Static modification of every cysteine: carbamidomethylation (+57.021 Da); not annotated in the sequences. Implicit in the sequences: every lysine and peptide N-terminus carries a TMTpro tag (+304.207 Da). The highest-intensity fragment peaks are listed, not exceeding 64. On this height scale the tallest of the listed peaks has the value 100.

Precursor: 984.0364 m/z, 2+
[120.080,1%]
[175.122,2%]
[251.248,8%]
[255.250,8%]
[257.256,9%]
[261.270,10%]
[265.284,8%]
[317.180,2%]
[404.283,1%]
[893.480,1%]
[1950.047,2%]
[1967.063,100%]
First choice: VWQLQDLSFQTAAR [low]
Fragment annotation:
| m/z | ion |
|---|---|
| 120.080 | Imm-F |
| 175.122 | y(1) |
| 404.283 | b(1) |
| 893.480 | y(8) |
| 1967.063 | p |

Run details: Species of origin: Cricetulus griseus. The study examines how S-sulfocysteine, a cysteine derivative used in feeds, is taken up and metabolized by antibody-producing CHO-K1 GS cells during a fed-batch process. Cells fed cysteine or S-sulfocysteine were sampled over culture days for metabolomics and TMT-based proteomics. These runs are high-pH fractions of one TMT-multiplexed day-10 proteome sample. The sample: run type: fraction series; strain: CHO-K1 GS; material: cells; extract: tryptic peptides, high pH reversed-phase fraction; fraction: fraction 4. Digestion of the proteins employed trypsin. Acquisition instrument: timsTOF Pro.